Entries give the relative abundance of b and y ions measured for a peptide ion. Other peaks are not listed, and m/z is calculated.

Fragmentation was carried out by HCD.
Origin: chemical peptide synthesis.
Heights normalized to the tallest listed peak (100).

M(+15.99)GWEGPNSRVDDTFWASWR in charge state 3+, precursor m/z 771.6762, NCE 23
175.119 = 4 <y1>
205.064 = 8 <b2>
391.143 = 35 <b3>
448.230 = 4 <y3>
519.267 = 11 <y4>
520.186 = 18 <b4>
565.756 = 3 <b10++>
577.208 = 4 <b5>
623.269 = 3 <b11++>
680.783 = 6 <b12++>
705.347 = 18 <y5>
719.847 = 5 <y11++>
763.363 = 8 <y12++>
804.841 = 6 <b14++>
852.415 = 7 <y6>
868.911 = 29 <y14++>
897.421 = 100 <y15++>
953.463 = 14 <y7>
961.943 = 93 <y16++>
1054.982 = 23 <y17++>
1083.493 = 20 <y18++>

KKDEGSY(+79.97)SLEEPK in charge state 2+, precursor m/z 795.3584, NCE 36
147.113 = 14 <y1>
244.166 = 100 <y2>
257.197 = 10 <b2>
372.224 = 8 <b3>
373.208 = 5 <y3>
488.195 = 3 <b8++>
501.267 = 7 <b4>
502.251 = 8 <y4>
558.288 = 2 <b5>
609.258 = 3 <b10++>
615.335 = 3 <y5>
645.320 = 2 <b6>
673.779 = 2 <b11++>
702.367 = 6 <y6>
722.306 = 4 <b12++>
731.311 = 14 <y12++>
888.350 = 4 <b7>
945.396 = 3 <y7>
975.382 = 5 <b8>
1032.429 = 3 <y8>
1088.466 = 7 <b9>
1089.450 = 17 <y9>
1217.509 = 12 <b10>
1218.493 = 14 <y10>
1333.520 = 15 <y11>
1346.551 = 24 <b11>
1461.615 = 3 <y12>

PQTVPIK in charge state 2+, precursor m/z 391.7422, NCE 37
147.113 = 65 <y1>
226.119 = 46 <b2>
260.197 = 19 <y2>
327.166 = 43 <b3>
357.250 = 100 <y3>
426.235 = 47 <b4>
456.318 = 7 <y4>
523.287 = 4 <b5>
557.366 = 5 <y5>
685.424 = 5 <y6>

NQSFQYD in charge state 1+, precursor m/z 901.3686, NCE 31
134.045 = 14 <y1>
243.109 = 100 <b2>
297.108 = 8 <y2>
330.141 = 37 <b3>
425.167 = 10 <y3>
477.209 = 9 <b4>
605.268 = 10 <b5>
768.331 = 5 <b6>

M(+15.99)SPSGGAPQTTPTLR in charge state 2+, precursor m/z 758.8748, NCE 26
175.119 = 3 <y1>
235.075 = 12 <b2>
332.127 = 2 <b3>
419.159 = 3 <b4>
457.259 = 4 <y8++>
476.181 = 1 <b5>
486.303 = 25 <y4>
533.202 = 2 <b6>
587.351 = 6 <y5>
604.240 = 16 <b7>
641.841 = 100 <y13++>
685.357 = 3 <y14++>
688.399 = 5 <y6>
816.457 = 2 <y7>
829.351 = 2 <b9>
913.510 = 62 <y8>
930.399 = 1 <b10>
984.547 = 6 <y9>
1031.446 = 5 <b11>
1041.569 = 6 <y10>
1098.590 = 8 <y11>
1185.622 = 5 <y12>
1282.675 = 17 <y13>
1369.707 = 1 <y14>